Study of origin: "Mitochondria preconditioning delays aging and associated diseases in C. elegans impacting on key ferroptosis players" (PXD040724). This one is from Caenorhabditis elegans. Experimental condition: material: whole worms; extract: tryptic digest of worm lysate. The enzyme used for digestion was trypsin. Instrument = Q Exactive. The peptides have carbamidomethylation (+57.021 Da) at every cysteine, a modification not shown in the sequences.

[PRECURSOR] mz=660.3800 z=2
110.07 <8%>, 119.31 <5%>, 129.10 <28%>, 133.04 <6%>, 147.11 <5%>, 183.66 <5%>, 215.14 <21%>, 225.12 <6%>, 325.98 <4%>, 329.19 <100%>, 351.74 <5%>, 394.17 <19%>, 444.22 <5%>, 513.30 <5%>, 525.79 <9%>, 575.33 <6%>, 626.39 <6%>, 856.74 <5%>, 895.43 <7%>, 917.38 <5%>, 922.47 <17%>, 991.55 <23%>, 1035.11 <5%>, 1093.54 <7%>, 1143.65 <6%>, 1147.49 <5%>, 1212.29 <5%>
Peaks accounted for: 329.19 [y3]; 444.22 [y4]; 922.47 [y8]; 525.79 [y9 2+]; 575.33 [y10 2+]; 513.30 [b5]; 626.39 [b6]; 991.55 [b9]; 110.07 [imm(H)]
Putative IDs:
1. GLVKDIIHDPGR - fairly high
Modifications: none
Elemental formula: C58H98N18O17
Monoisotopic mass: 1318.7357 Da
Intensity explained: 54%
Bonds covered: 7 of 11
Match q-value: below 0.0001
Order not fixed by the main ion series: G1-L2, I7-H8, P10-R12